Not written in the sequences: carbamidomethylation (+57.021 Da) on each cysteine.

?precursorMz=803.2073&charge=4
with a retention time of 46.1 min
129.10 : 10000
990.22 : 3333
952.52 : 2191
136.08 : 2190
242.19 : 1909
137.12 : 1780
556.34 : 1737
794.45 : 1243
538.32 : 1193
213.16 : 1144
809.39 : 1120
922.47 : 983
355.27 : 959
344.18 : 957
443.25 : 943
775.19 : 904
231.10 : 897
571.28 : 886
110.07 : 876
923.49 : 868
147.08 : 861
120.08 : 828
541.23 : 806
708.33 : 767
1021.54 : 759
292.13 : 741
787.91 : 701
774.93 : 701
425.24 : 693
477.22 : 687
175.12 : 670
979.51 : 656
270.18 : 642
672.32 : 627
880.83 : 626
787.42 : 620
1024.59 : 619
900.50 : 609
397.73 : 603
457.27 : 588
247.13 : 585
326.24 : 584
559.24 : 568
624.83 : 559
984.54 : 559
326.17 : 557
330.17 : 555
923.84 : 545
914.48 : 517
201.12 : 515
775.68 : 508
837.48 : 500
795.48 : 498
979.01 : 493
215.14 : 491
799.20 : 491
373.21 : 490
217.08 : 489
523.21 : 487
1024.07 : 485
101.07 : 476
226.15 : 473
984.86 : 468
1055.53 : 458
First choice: LKLSEELSGGRLKPKPIDVQVITHHMQR, probability 90%
Modified residues: none | Elemental formula: C141H241N43O40S | Share of listed intensity explained: 35% | Observed mass: 3208.800 Da | Order taken from the database: L7-S8, G9-K15, P16-D18, V19-Q20, H25-Q27
Interpreted peaks:
129.10 : 10000 "?"
990.22 : 3333 "y26^3"
952.52 : 2191 "y25^3"
136.08 : 2190 "?"
242.19 : 1909 "b2"
137.12 : 1780 "?"
556.34 : 1737 "?"
794.45 : 1243 "?"
538.32 : 1193 "?"
213.16 : 1144 "?"
809.39 : 1120 "y6"
922.47 : 983 "y7"
355.27 : 959 "b3"
344.18 : 957 "?"
443.25 : 943 "?"
775.19 : 904 "y27^4 iso1"
231.10 : 897 "?"
571.28 : 886 "y4"
110.07 : 876 "imm(H)"
923.49 : 868 "y24^3"
147.08 : 861 "?"
120.08 : 828 "?"
541.23 : 806 "?"
708.33 : 767 "y5"
1021.54 : 759 "y8"
292.13 : 741 "?"
787.91 : 701 "?"
774.93 : 701 "y27^4"
425.24 : 693 "PIDV internal"
477.22 : 687 "?"
175.12 : 670 "y1"
979.51 : 656 "?"
270.18 : 642 "?"
672.32 : 627 "?"
880.83 : 626 "?"
787.42 : 620 "y13^2"
1024.59 : 619 "?"
900.50 : 609 "b8"
397.73 : 603 "?"
457.27 : 588 "?"
247.13 : 585 "?"
326.24 : 584 "?"
559.24 : 568 "?"
624.83 : 559 "y10^2"
984.54 : 559 "?"
326.17 : 557 "PID internal"
330.17 : 555 "LSE internal"
923.84 : 545 "?"
914.48 : 517 "?"
201.12 : 515 "?"
775.68 : 508 "?"
837.48 : 500 "y22^3"
795.48 : 498 "b7-H2O"
979.01 : 493 "?"
215.14 : 491 "?"
799.20 : 491 "?"
373.21 : 490 "?"
217.08 : 489 "?"
523.21 : 487 "?"
1024.07 : 485 "?"
101.07 : 476 "imm(Q)"
226.15 : 473 "?"
984.86 : 468 "?"
1055.53 : 458 "?"

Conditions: This one is from Homo sapiens. The protease used was trypsin. Fragmented by HCD.